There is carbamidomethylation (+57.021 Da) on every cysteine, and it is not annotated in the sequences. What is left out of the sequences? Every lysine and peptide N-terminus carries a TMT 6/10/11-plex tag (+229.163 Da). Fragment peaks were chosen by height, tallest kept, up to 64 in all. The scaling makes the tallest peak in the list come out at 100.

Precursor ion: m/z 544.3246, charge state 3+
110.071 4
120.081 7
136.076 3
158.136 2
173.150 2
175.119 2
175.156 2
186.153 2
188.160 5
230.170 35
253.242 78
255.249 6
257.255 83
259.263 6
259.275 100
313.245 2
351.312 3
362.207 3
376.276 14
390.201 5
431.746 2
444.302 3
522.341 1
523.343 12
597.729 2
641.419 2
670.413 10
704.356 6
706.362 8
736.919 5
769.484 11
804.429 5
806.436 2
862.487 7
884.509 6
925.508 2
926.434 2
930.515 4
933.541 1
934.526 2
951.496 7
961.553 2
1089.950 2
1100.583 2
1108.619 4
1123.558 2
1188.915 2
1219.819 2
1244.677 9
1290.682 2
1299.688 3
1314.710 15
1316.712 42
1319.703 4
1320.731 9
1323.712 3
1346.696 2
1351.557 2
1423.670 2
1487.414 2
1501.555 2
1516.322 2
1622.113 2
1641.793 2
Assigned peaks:
120.08	F immonium
230.17	whole tag
362.21	a1+
376.28	y1+
390.20	b1+
431.75	b3++
523.34	y2+
670.41	y3+
769.48	y4+
862.49	b3+
884.51	y5+
961.55	b4+
1108.62	b5+
Rank 1: CKDVFFK, 0.90
Monoisotopic mass: 1629.9521 Da
Error: -0.1 ppm
Explained intensity: 20%
Backbone bonds with an ion: 6 of 6
Measured neutral mass: 1629.952 Da
Order taken from the database: none

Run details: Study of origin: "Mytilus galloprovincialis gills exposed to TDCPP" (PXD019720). The specimen is from Mytilus galloprovincialis. Protein cleavage by trypsin. What were the spectra measured on? LTQ Orbitrap Elite.